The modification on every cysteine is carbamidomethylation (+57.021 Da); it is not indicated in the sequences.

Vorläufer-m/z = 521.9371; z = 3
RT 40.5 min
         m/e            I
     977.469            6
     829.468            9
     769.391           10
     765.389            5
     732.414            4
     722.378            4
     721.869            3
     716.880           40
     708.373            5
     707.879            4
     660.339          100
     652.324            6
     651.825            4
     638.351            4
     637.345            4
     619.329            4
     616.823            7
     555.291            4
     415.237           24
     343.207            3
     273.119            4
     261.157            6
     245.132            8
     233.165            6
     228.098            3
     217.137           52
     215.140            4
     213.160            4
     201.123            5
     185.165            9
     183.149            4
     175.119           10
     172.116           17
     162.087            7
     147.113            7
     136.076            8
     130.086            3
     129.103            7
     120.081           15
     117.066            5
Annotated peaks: 175.119 (y1 +R); 765.389 (y6); 977.469 (y8 +PD); 616.823 (y10²⁺ +VR); 660.339 (y11²⁺ +S); 716.880 (y12²⁺ +L); 245.132 (b2 +ML); 651.825 (b11²⁺); 707.879 (y12-H2O²⁺); 708.373 (y12-NH3²⁺); 217.137 (a2); 201.123 (internal-LS); 343.207 (internal-SVR); 120.081 (imm. F); 652.324 (b11²⁺ isotope)
Plausible peptides:
1) MLSVRPDLENFSR (near certain)
Molecular formula: C67H110N20O21S
Calculated monoisotopic mass: 1562.7875 Da
Bond coverage: 7 of 12
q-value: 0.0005
Organism: Psylliodes chrysocephalus
Measured neutral mass: 1562.789 Da
Order not fixed by the main ion series: V4-R5, P6-D7, L8-F11

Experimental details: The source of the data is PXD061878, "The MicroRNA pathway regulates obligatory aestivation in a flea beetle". The biological source of the sample is Psylliodes chrysocephalus. Recorded for this sample: material: whole body, adult females (pool of 4). Proteins were digested with trypsin. Instrument = Q Exactive; fragmentation = HCD.